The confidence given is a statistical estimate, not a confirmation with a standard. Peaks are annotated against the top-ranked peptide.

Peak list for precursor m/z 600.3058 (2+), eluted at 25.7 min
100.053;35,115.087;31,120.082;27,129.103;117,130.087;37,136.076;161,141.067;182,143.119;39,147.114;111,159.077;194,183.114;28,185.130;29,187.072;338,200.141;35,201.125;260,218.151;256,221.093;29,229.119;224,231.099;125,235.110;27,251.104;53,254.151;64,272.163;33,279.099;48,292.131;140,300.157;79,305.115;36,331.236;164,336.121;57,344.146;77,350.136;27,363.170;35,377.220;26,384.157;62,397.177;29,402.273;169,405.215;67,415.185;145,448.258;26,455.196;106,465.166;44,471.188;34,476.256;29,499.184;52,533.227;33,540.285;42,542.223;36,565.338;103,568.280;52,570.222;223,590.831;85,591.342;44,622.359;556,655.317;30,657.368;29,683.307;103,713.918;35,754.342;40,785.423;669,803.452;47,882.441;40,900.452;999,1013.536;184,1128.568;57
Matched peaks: y1+ +K (147.114); y2+ +A (218.151); y3+ +I (331.236); y4+ +A (402.273); y5+ +Y (565.338); y6+ +G (622.359); y7+ +Y (785.423); y8+ +D (900.452); y9+ +I (1013.536); y10+ +D (1128.568); b2+ +AD (187.072); b3+ +I (300.157); b4+ +D (415.185); y1-H2O+ (129.103); y1-NH3+ (130.087); y2-H2O+ (200.141); y2-NH3+ (201.125); y8-H2O+ (882.441); b4-H2O+ (397.177); a2+ (159.077); a3+ (272.163); int(AI) (185.130); int(YG) (221.093); int(DI) (229.119); int(YA) (235.110); int(DY-CO) (251.104); int(DY) (279.099); int(GYA) (292.131); int(DYG) (336.121); int(DID) (344.146); int(YGY) (384.157); int(GYAI) (405.215); int(YGYA) (455.196); int(DYGY) (499.184); imm. Y (136.076)
Call: ADIDYGYAIAK
Est. probability: 0.99
Modified residues: none | Precursor error: +8.4 ppm | Bond coverage: 10 of 10 | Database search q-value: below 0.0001 | Protein match: Small ribosomal subunit protein uS3 (rpsC, A0A4P6HMI5) | Location: 179-189 | Measured neutral mass: 1198.597 Da | Order not shown by the fragments: none

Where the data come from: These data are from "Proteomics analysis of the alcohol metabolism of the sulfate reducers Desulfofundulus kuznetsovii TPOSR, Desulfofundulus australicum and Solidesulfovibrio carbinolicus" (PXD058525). Experimental condition: material: cells; genotype: wild type; treatment: electron donor: methanol; dose: 20 mM; medium: sulfate basal medium with cobalt and vitamin B12; time: mid-exponential phase. For digestion, trypsin was used. MS instrument: Orbitrap Exploris 480 | fragmentation: HCD.